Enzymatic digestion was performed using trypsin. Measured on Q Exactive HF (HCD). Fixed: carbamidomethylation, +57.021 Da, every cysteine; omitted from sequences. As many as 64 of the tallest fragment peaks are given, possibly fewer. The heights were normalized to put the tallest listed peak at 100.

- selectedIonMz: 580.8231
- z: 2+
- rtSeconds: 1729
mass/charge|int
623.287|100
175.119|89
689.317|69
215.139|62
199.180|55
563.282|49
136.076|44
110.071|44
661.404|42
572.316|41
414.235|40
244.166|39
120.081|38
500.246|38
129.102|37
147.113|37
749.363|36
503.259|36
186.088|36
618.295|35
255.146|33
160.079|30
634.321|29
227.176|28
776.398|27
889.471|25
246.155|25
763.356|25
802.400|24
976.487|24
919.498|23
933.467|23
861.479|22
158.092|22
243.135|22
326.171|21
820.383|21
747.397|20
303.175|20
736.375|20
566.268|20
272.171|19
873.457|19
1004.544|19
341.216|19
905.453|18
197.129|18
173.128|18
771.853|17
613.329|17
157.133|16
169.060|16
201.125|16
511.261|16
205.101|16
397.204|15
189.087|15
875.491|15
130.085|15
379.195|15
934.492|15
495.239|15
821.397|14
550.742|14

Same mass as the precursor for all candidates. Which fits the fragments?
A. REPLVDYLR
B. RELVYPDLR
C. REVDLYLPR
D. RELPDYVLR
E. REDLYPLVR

Answer: C

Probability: 0.99
Annotated peaks:
175.119 y1 +R
272.171 y2 +P
661.404 y5 +LYL
875.491 y7 +VD
1004.544 y8 +E
500.246 b4
613.329 b5 +L
776.398 b6 +Y
889.471 b7 +L
158.092 y1-NH3
255.146 y2-NH3
861.479 a7
572.316 parent-NH3^2+
136.076 immonium Y